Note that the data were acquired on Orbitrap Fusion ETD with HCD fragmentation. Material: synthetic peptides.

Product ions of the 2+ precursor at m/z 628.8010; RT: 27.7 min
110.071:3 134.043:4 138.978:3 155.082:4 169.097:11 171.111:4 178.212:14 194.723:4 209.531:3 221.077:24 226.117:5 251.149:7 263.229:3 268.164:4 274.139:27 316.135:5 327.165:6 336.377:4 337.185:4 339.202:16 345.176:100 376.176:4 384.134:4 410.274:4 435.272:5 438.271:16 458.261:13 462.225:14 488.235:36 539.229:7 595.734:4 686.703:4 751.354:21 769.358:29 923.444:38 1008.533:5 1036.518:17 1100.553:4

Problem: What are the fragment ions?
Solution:
| m/z | ion |
|---|---|
| 134.043 | y1+ +D |
| 221.077 | y2+ +S |
| 488.235 | y5+ +PGL |
| 251.149 | b2+ +HL |
| 435.272 | b4+ +IA |
| 769.358 | b7+ +SSC(cam) |
| 923.444 | b9+ +PG |
| 462.225 | b9++ |
| 1036.518 | b10+ +L |
| 751.354 | b7-H2O+ |
| 376.176 | b7-H2O++ |
| 1008.533 | a10+ |
| 155.082 | int. PG |
| 171.111 | int. GL |
| 268.164 | int. PGL |
| 110.071 | H immonium |

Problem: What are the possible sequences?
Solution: HLIASSC(cam)PGLSD
Match probability: 99%
Not ruled out: n/a

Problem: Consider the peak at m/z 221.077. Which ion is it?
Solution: m/z 221.077, ion y2+, the last 2 residues (SD), charge 1+.

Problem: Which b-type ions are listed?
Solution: b2, b4, b7, b9 and b10.

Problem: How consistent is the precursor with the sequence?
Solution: From the calculated m/z, 628.8006, an error of +0.6 ppm follows.